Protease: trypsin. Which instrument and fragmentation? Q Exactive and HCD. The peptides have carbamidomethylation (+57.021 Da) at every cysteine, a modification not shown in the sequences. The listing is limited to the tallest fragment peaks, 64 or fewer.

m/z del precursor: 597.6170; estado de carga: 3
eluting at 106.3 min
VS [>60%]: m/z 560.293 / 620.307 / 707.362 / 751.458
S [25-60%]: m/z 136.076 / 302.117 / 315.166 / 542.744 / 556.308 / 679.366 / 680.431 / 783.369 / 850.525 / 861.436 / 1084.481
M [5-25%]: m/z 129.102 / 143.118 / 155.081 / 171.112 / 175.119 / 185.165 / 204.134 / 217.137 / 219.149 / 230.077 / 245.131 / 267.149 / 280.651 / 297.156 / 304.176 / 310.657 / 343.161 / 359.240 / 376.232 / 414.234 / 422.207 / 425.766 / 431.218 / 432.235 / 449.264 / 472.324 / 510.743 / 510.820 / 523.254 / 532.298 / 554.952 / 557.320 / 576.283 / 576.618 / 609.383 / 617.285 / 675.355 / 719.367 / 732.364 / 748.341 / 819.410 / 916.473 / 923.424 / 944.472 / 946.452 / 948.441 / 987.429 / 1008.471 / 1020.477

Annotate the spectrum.
mz,ion
204.134,y2
422.207,y4
523.254,y5
620.307,y6
310.657,y6++
783.369,y7
987.429,y9
1084.481,y10
542.744,y10++
304.176,b2
432.235,b3
560.293,b4
280.651,b4++
707.362,b5
861.436,b7
431.218,b7++
1008.471,b8
129.102,y1-H2O
556.308,y6-CH4SO
719.367,y7-CH4SO
923.424,y9-CH4SO
1020.477,y10-CH4SO
510.743,y10-CH4SO++
944.472,b8-CH4SO
532.298,a4
679.366,a5
576.283,precursor-CH4SO+++
155.081,PG internal
302.117,PGM[+15.9949] internal
136.076,immonium Y
576.618,precursor-CH4SO+++ iso1

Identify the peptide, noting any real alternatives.
RFQQFPGM[+15.9949]YPTM[+15.9949]AGK [99%]

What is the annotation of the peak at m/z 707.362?
m/z 707.362 represents b5, namely the first 5 residues (RFQQF), charge 1+.

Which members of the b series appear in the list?
b2, b3, b4, b5, b7 and b8.

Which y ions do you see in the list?
y2, y4, y5, y6, y7, y9 and y10.

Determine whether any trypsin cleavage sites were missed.
After R1; 1 in total.